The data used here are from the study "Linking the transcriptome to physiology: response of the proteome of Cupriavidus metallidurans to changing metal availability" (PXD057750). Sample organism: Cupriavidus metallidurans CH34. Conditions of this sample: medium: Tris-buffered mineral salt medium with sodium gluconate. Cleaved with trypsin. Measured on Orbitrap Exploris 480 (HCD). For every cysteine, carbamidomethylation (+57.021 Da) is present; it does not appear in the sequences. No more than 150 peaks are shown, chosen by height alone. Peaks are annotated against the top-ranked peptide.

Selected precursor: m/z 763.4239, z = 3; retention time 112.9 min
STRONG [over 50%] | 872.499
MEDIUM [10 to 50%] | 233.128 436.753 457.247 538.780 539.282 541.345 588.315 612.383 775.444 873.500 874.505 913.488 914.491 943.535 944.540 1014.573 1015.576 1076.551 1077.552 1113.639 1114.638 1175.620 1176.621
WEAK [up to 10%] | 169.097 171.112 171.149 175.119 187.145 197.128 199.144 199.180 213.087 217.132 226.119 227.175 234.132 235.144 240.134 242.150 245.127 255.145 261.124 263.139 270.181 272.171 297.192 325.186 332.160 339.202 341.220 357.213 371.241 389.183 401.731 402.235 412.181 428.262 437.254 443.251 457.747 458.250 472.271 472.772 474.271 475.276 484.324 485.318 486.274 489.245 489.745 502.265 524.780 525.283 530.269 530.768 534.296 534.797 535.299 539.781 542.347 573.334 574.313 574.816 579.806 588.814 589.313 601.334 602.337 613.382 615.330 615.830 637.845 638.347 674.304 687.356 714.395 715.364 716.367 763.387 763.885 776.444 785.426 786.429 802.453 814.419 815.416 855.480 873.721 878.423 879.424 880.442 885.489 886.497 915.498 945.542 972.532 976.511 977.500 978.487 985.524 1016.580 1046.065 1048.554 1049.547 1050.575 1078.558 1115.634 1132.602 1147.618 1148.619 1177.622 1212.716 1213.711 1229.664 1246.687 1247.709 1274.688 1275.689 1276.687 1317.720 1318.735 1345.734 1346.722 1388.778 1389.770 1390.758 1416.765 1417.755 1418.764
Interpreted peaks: 175.119 [y1], 272.171 [y2], 371.241 [y3], 484.324 [y4], 541.345 [y5], 612.383 [y6], 775.444 [y7], 872.499 [y8], 436.753 [y8^2], 943.535 [y9], 472.271 [y9^2], 1014.573 [y10], 1113.639 [y11], 1212.716 [y12], 199.144 [b2], 714.395 [b6], 785.426 [b7], 913.488 [b8], 457.247 [b8^2], 1076.551 [b9], 538.780 [b9^2], 1175.620 [b10], 588.315 [b10^2], 1274.688 [b11], 637.845 [b11^2], 1345.734 [b12], 1416.765 [b13], 255.145 [y2-NH3], 855.480 [y8-NH3], 530.269 [b9-NH3^2], 579.806 [b10-NH3^2], 171.149 [a2], 885.489 [a8], 1048.554 [a9], 1147.618 [a10], 1246.687 [a11], 169.097 [int. AP], 171.112 [int. VA], 197.128 [int. VP], 213.087 [int. PD], 233.128 [int. PY-CO], 235.144 [int. YV-CO], 240.134 [int. AAP], 242.150 [int. VAA], 261.124 [int. PY], 263.139 [int. YV], 270.181 [int. VVA], 332.160 [int. APY], 339.202 [int. VAAP], 341.220 [int. VVAA], 389.183 [int. PYAG], 412.181 [int. PDAQ], 502.265 [int. PYAGI], 601.334 [int. PYAGIV], 234.132 [int. PY-CO iso1], 437.254 [y8^2 iso1], 457.747 [b8^2 iso1], 458.250 [b8^2 iso2], 472.772 [y9^2 iso1], 530.768 [b9-NH3^2 iso1], 539.282 [b9^2 iso1], 539.781 [b9^2 iso2], 542.347 [y5 iso1], 588.814 [b10^2 iso1], 589.313 [b10^2 iso2], 602.337 [int. PYAGIV iso1], 613.382 [y6 iso1], 638.347 [b11^2 iso1], 776.444 [y7 iso1], 786.429 [b7 iso1], 873.500 [y8 iso1], 874.505 [y8 iso2], 886.497 [a8 iso1], 914.491 [b8 iso1], 915.498 [b8 iso2], 944.540 [y9 iso1], 945.542 [y9 iso2], 1015.576 [y10 iso1], 1016.580 [y10 iso2], 1077.552 [b9 iso1], 1078.558 [b9 iso2], 1114.638 [y11 iso1], 1115.634 [y11 iso2], 1148.619 [a10 iso1], 1176.621 [b10 iso1], 1177.622 [b10 iso2], 1213.711 [y12 iso1], 1275.689 [b11 iso1], 1276.687 [b11 iso2]
Candidate: VVFRPDAQYVVAAPYAGIVPR - very strong, 99%
Mods: none | Elemental formula: C108H166N28O27 | Precursor mass error: +0.9 ppm | Backbone bonds with an ion: 16 of 20 | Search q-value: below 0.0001 | Species: Cupriavidus metallidurans | Precursor neutral mass: 2287.250 Da | Order taken from the database: F3-D6